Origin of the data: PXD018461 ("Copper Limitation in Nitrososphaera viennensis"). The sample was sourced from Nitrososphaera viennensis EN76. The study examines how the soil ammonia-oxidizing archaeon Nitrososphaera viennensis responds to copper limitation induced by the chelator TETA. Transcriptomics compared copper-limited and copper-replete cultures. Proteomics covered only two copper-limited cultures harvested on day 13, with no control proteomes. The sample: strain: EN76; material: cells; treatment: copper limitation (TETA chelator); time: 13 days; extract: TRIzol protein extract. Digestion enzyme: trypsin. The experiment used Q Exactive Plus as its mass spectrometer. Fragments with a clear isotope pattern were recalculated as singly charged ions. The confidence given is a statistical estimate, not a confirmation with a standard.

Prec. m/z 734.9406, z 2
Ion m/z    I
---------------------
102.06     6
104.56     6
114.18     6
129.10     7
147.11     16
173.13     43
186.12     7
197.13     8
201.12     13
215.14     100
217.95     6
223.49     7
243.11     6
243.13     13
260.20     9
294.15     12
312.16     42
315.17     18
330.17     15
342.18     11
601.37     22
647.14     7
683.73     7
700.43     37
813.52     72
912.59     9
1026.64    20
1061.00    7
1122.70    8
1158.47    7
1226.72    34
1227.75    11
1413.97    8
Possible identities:
  EISLNVLVNQVLK [confident, 99%]
Modifications: none; Theoretical neutral mass: 1467.8661 Da; Precursor error: +0.4 ppm; Bond coverage: 9 of 12; Protein match: Uncharacterized protein (NVIE_003980, A0A060HLY3); Residues: 41-53; Taxon: Nitrososphaera viennensis; Precursor neutral mass: 1467.867 Da; Order not fixed by the main ion series: E1-I2, N9-V11
Peak annotations:
| m/z | ion |
|---|---|
| 102.06 | a1 |
| 129.10 | y1-18 |
| 147.11 | y1 |
| 173.13 | IS-28 internal |
| 201.12 | IS internal |
| 215.14 | a2 |
| 243.11 | NQ internal |
| 243.13 | b2 |
| 260.20 | y2 |
| 312.16 | b3-18 |
| 315.17 | SLN internal |
| 330.17 | b3 |
| 342.18 | VNQ internal |
| 601.37 | y5 |
| 700.43 | y6 |
| 813.52 | y7 |
| 912.59 | y8 |
| 1026.64 | y9 |
| 1122.70 | y10-17 |